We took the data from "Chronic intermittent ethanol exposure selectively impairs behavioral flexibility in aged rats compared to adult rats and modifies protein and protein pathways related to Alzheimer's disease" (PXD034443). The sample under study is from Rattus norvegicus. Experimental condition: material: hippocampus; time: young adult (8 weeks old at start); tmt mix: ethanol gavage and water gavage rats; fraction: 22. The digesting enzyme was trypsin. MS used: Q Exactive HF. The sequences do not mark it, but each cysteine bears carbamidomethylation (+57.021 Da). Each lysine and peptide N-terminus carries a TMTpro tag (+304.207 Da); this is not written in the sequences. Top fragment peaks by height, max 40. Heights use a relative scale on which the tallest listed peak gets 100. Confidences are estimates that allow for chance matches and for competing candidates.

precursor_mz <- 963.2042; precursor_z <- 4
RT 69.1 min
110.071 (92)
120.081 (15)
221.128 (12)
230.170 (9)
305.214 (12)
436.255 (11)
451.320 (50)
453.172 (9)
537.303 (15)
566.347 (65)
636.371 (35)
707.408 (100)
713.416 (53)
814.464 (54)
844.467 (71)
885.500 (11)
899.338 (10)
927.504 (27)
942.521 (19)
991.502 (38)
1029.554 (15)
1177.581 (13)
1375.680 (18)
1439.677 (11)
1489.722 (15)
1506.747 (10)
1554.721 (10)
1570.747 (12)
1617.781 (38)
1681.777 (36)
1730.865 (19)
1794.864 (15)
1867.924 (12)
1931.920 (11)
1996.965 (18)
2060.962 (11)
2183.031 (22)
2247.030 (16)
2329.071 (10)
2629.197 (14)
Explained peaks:
y1 +K	451.320
y2 +D	566.347
y3 +F	713.416
y4 +T	814.464
y5 +A	885.500
y6 +G	942.521
y7 +S	1029.554
b1 +M	436.255
b2 +T	537.303
b3 +V	636.371
b4 +A	707.408
b5 +H	844.467
b6 +M(+15.99)	991.502
b7 +W	1177.581
b9 +FD	1439.677
b11 +NQ	1681.777
b12 +I	1794.864
b13 +H	1931.920
b14 +E	2060.962
b16 +AD	2247.030
b6-64	927.504
b9-64	1375.680
b10-64	1489.722
b11-64	1617.781
b12-64	1730.865
b13-64	1867.924
b14-64	1996.965
b16-64	2183.031
b20-64	2629.197
internal HEAD	453.172
imm. H	110.071
imm. F	120.081
tag ion	305.214
Call: MTVAHM(+15.99)WFDNQIHEADTTEDQSGATFDK (0.99)
PTMs: oxidation on M6 | Formula: C154[13C]14H251N39[15N]4O56S2 | Theoretical neutral mass: 3848.7907 Da | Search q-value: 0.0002 | Order not fixed by the main ion series: F8-D9, N10-Q11, A15-D16, T17-Q21